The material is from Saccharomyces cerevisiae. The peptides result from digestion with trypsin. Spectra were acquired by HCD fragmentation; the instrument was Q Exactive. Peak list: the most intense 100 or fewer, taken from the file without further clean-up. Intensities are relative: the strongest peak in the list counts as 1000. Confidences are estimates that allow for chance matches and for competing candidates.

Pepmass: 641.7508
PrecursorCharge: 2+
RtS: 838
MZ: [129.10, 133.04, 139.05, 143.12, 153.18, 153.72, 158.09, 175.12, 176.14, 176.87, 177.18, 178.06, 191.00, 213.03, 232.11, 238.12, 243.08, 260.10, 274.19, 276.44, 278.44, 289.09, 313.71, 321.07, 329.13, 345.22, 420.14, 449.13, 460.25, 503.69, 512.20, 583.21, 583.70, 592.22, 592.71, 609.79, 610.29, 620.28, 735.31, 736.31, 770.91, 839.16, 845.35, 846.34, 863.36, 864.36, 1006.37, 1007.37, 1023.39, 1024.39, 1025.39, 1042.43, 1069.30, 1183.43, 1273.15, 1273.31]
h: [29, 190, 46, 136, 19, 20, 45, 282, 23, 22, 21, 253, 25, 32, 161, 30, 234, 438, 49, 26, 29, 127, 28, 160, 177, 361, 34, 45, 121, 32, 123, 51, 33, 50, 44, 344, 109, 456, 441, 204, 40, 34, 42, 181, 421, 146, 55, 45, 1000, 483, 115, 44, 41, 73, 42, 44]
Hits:
- VC[Carbamidomethyl]C[Carbamidomethyl]QDC[Carbamidomethyl]DAVR, probability 0.99
PTMs: carbamidomethylation on C2, carbamidomethylation on C3 and carbamidomethylation on C6
Chemical formula: C47H79N17O19S3
Monoisotopic mass: 1281.4900 Da
Error: -2.3 ppm
Intensity explained: 76%
Bonds covered: 9 of 9
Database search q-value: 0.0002
Protein's organism: Saccharomyces cerevisiae
Stretches of unproven order: none
Peak labels:
175.12	y1+
274.19	y2+
345.22	y3+
460.25	y4+
620.28	y5+
735.31	y6+
863.36	y7+
1023.39	y8+
512.20	y8++
592.22	y9++
260.10	b2+
420.14	b3+
158.09	y1-NH3+
845.35	y7-H2O+
846.34	y7-NH3+
1006.37	y8-NH3+
503.69	y8-NH3++
583.21	y9-H2O++
232.11	a2+
289.09	internal C[Carbamidomethyl]Q
321.07	internal C[Carbamidomethyl]C[Carbamidomethyl]
449.13	internal C[Carbamidomethyl]C[Carbamidomethyl]Q
133.04	Imm-C(cam)
583.70	y9-H2O++ isotope
592.71	y9++ isotope
736.31	y6+ isotope
864.36	y7+ isotope
1007.37	y8-NH3+ isotope
1024.39	y8+ isotope
1025.39	y8+ 2nd isotope